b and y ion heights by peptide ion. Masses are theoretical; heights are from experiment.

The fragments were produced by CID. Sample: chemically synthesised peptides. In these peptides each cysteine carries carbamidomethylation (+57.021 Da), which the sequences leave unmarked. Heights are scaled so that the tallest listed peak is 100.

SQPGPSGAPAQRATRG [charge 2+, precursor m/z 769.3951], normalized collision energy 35
    216.098 1 b2
    232.140 1 y2
    313.151 1 b3
    333.188 1 y3
    370.172 1 b4
    404.225 4 y4
    428.741 2 y8²⁺
    464.260 1 y9²⁺
    467.225 7 b5
    492.770 2 y10²⁺
    536.286 1 y11²⁺
    554.257 1 b6
    560.326 1 y5
    584.813 6 y12²⁺
    603.305 3 b13²⁺
    611.278 1 b7
    613.323 1 y13²⁺
    653.829 21 b14²⁺
    661.850 100 y14²⁺
    682.315 2 b8
    688.385 1 y6
    725.879 1 y15²⁺
    731.879 12 b15²⁺
    759.422 1 y7
    779.368 1 b9
    850.405 1 b10
    856.475 4 y8
    927.512 1 y9
    978.464 1 b11
    984.533 1 y10
    1071.565 1 y11
    1134.565 4 b12
    1168.618 2 y12
    1205.602 2 b13
    1225.640 2 y13
    1306.650 6 b14
    1322.692 4 y14

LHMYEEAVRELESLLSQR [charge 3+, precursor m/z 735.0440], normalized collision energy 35
    251.150 9 b2
    252.150 1 y4²⁺
    273.131 1 b4²⁺
    303.178 1 y2
    352.208 1 y6²⁺
    382.191 6 b3
    390.210 2 y3
    402.173 1 b6²⁺
    437.692 1 b7²⁺
    473.272 1 y8²⁺
    487.226 1 b8²⁺
    503.294 3 y4
    537.793 1 y9²⁺
    545.254 1 b4
    565.277 2 b9²⁺
    615.844 4 y10²⁺
    616.378 4 y5
    629.798 2 b10²⁺
    665.378 2 y11²⁺
    674.297 2 b5
    686.340 3 b11²⁺
    700.896 8 y12²⁺
    703.410 5 y6
    750.861 2 b12²⁺
    765.418 5 y13²⁺
    794.377 3 b13²⁺
    803.339 1 b6
    829.939 5 y14²⁺
    832.452 3 y7
    850.919 2 b14²⁺
    874.376 1 b7
    907.461 3 b15²⁺
    911.471 34 y15²⁺
    945.536 2 y8
    950.977 1 b16²⁺
    973.445 1 b8
    976.991 100 y16²⁺
    1045.520 1 y17²⁺
    1074.579 1 y9
    1129.546 1 b9
    1230.680 1 y10
    1258.589 1 b10
    1329.749 1 y11
    1371.673 1 b11
    1500.715 1 b12
    1587.747 1 b13
    1813.915 1 b15

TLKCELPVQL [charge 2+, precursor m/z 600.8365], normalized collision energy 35
    215.139 3 b2
    260.160 12 y2
    343.234 2 b3
    359.229 1 y3
    373.199 1 b6²⁺
    421.726 2 b7²⁺
    456.282 96 y4
    471.260 6 b8²⁺
    493.771 1 y8²⁺
    503.265 1 b4
    535.289 60 b9²⁺
    550.313 1 y9²⁺
    569.366 10 y5
    632.307 9 b5
    698.408 1 y6
    745.391 100 b6
    842.444 2 b7
    858.439 5 y7
    941.512 28 b8
    986.534 14 y8
    1069.571 1 b9

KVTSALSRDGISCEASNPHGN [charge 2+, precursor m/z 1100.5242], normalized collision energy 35
    327.141 2 y3
    329.218 1 b3
    416.250 1 b4
    424.194 4 y4
    487.287 1 b5
    508.280 2 b10²⁺
    538.237 2 y5
    593.251 1 y11²⁺
    600.372 10 b6
    608.338 1 b12²⁺
    625.269 2 y6
    679.276 3 y13²⁺
    688.354 1 b13²⁺
    696.306 4 y7
    752.875 2 b14²⁺
    757.326 4 y14²⁺
    788.393 1 b15²⁺
    800.842 4 y15²⁺
    825.349 20 y8
    843.505 2 b8
    857.384 4 y16²⁺
    892.903 3 y17²⁺
    936.419 11 y18²⁺
    937.457 6 b18²⁺
    958.532 21 b9
    985.379 5 y9
    1005.987 30 b19²⁺
    1015.553 5 b10
    1034.497 100 b20²⁺
    1036.477 12 y20²⁺
    1072.411 7 y10
    1128.637 12 b11
    1215.669 3 b12
    1242.517 15 y12
    1357.544 1 y13
    1375.700 2 b13
    1504.742 8 b14
    1513.645 2 y14
    1575.780 4 b15
    1600.677 2 y15
    1662.812 3 b16
    1713.761 1 y16
    1776.854 17 b17
    1784.798 1 y17
    1873.907 1 b18
    1972.878 1 y19

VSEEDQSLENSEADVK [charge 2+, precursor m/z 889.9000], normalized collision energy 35
    246.181 1 y2
    316.150 2 b3
    361.208 12 y3
    432.245 18 y4
    445.193 7 b4
    446.206 1 y8²⁺
    546.264 1 y10²⁺
    560.220 15 b5
    561.288 16 y5
    610.294 2 y11²⁺
    648.320 31 y6
    667.807 2 y12²⁺
    688.278 18 b6
    732.328 4 y13²⁺
    762.363 70 y7
    775.310 11 b7
    840.366 9 y15²⁺
    888.395 1 b8
    891.405 3 y8
    1004.490 54 y9
    1017.437 19 b9
    1091.521 100 y10
    1131.480 12 b10
    1218.512 7 b11
    1219.580 32 y11
    1334.607 31 y12
    1347.555 11 b12
    1418.592 10 b13
    1463.650 10 y13
    1533.619 24 b14
    1592.692 2 y14
    1632.687 17 b15
    1679.724 1 y15

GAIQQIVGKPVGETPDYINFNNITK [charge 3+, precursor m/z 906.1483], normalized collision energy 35
    295.169 1 y5²⁺
    361.245 2 y3
    370.208 3 b4
    425.725 1 y7²⁺
    448.272 1 b9²⁺
    475.287 3 y4
    482.267 3 y8²⁺
    496.798 1 b10²⁺
    498.267 5 b5
    546.332 1 b11²⁺
    589.330 12 y5
    611.351 19 b6
    621.312 1 y10²⁺
    639.364 7 b13²⁺
    669.838 100 y11²⁺
    689.888 32 b14²⁺
    710.420 32 b7
    720.362 32 y12²⁺
    736.399 14 y6
    738.414 1 b15²⁺
    767.441 12 b8
    784.883 1 y13²⁺
    795.928 6 b16²⁺
    813.394 13 y14²⁺
    850.442 43 y7
    877.460 20 b17²⁺
    895.536 20 b9
    911.455 1 y16²⁺
    934.002 12 b18²⁺
    963.526 23 y8
    975.502 18 y17²⁺
    991.023 8 b19²⁺
    1004.013 58 y18²⁺
    1053.547 70 y19²⁺
    1064.557 12 b20²⁺
    1091.657 23 b11
    1110.089 26 y20²⁺
    1121.579 9 b21²⁺
    1126.589 8 y9
    1148.679 4 b12
    1174.118 19 y21²⁺
    1178.600 5 b22²⁺
    1235.142 18 b23²⁺
    1241.616 6 y10
    1277.721 14 b13
    1285.666 6 b24²⁺
    1294.690 1 y23²⁺
    1338.669 67 y11
    1378.769 36 b14
    1439.717 7 y12
    1475.822 1 b15
    1568.759 1 y13
    1590.849 1 b16
    1625.781 4 y14
    1724.849 1 y15
    1753.912 1 b17
    1821.902 1 y16